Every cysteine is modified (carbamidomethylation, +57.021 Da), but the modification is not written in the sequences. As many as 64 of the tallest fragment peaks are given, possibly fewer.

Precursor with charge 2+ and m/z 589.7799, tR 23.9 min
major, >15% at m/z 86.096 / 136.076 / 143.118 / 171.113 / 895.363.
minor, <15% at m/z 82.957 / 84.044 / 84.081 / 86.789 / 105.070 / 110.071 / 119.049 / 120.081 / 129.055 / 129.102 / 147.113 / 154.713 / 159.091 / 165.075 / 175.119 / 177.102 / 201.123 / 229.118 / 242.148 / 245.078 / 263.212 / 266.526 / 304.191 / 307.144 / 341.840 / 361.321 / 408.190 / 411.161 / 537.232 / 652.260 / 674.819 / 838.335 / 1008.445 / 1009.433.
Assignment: GLLGWDETCK (99%)
Modifications: only the fixed ones
Elemental formula: C51H79N13O17S
Precursor mass error: +1.3 ppm
Cleavages seen: 8 of 9
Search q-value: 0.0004
What each peak is: E-H2O immonium 84.044; K-NH3 immonium 84.081; L/I immonium 86.096; y1-H2O 129.102; a2 143.118; y1 147.113; W immonium 159.091; b2 171.113; internal-DE 245.078; y2 307.144; y3 408.190; y6-NH3++ 411.161; y4 537.232; y5 652.260; y6 838.335; y7 895.363; y8 1008.445

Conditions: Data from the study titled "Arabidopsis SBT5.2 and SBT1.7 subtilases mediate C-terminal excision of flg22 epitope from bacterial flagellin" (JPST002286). Sample conditions: organism: Arabidopsis thaliana; strain: Columbia; material: native 2D gel piece of submerged culture medium; genotype: wild type; medium: B5 liquid medium with 1% sucrose; extract: in-gel Lys-C/trypsin digest. The digest was prepared with trypsin. Instrument and fragmentation method: Q Exactive, HCD.